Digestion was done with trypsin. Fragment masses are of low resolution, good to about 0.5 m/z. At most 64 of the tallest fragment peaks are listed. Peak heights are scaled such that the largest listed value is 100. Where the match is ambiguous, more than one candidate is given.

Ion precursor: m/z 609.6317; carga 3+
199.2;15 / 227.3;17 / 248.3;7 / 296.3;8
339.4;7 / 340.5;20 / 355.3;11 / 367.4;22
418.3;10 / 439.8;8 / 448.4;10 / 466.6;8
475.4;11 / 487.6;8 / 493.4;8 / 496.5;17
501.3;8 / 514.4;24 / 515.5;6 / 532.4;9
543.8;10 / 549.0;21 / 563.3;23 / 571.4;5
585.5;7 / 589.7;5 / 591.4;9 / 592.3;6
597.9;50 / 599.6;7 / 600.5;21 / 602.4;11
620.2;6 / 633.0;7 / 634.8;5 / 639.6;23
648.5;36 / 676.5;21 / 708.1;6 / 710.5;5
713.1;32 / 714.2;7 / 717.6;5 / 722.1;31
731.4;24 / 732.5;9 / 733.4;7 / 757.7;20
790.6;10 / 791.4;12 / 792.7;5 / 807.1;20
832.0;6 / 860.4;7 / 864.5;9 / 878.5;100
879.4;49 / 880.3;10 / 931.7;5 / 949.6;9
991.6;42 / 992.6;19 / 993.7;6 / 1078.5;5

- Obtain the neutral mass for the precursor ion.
  Mass (neutral) 1825.873 Da, computed as (m/z − 1.00728) × 3.

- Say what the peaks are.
  y2: 248.3
y4: 448.4
y5: 563.3
y6: 676.5
y7: 791.4
y10 2+: 549.0
y12 2+: 648.5
y13 2+: 722.1
y14 2+: 757.7
b5: 532.4
b7: 731.4
b12 2+: 633.0
b15 2+: 790.6
y10-H2O: 1078.5
y12-H2O 2+: 639.6
y13-H2O 2+: 713.1
b3-H2O: 296.3
b5-H2O: 514.4
b16-H2O 2+: 832.0
y8 2+ or b8 2+: 439.8
y9 2+ or b9 2+: 475.4
y8 or b8: 878.5
y9 or b9: 949.6
b5-H2O iso1: 515.5
b7 iso1: 732.5

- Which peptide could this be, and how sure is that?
  ELAAFAQFASDLDAETK [confident]

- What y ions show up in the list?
  y2, y4, y5, y6, y7, y10, y12, y13 and y14.

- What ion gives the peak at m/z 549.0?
  For m/z 549.0, the assignment is y10 2+: the last 10 residues (FASDLDAETK), charge 2+.

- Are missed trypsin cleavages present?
  No, none.